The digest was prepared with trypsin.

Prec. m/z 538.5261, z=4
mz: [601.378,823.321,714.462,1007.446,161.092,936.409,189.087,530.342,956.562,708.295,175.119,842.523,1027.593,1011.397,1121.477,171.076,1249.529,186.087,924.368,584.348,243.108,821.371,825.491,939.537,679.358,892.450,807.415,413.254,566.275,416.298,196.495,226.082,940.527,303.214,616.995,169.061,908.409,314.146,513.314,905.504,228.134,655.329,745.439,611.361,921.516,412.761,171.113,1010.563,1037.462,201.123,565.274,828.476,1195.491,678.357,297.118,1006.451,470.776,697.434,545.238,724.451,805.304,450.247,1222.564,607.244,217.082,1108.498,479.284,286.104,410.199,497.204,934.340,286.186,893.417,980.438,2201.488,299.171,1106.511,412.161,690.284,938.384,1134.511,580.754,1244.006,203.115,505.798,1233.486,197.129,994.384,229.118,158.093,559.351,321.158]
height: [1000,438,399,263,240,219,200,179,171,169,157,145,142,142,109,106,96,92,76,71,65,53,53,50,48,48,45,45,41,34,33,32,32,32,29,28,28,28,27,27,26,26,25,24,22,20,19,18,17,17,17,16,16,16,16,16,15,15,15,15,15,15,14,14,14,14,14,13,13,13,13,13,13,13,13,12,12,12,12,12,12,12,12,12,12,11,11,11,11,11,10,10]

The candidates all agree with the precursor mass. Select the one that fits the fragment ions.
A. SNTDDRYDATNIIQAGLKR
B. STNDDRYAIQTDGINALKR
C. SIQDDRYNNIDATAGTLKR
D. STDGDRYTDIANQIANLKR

Answer: D
Count the b and y ions that match: 4 for A, 7 for B, 4 for C and 11 for D.

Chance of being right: 99%
Annotated peaks:
158.093,y1-NH3
161.092,a2
171.076,b2-H2O
175.119,y1
186.087,internal-AN
189.087,b2
201.123,internal-DI-CO
217.082,internal-TD
228.134,internal-NL
229.118,internal-DI
243.108,internal-NQ
286.104,b3-H2O
286.186,y2-NH3
299.171,internal-IAN
303.214,y2
314.146,internal-ANQ
413.254,y7-NH3++
416.298,y3
497.204,b9-H2O++
513.314,y4-NH3
530.342,y4
584.348,y5-NH3
601.378,y5
697.434,y6-NH3
714.462,y6
825.491,y7-NH3
842.523,y7
939.537,y8-NH3
956.562,y8
994.384,b9-NH3
1011.397,b9
1027.593,y9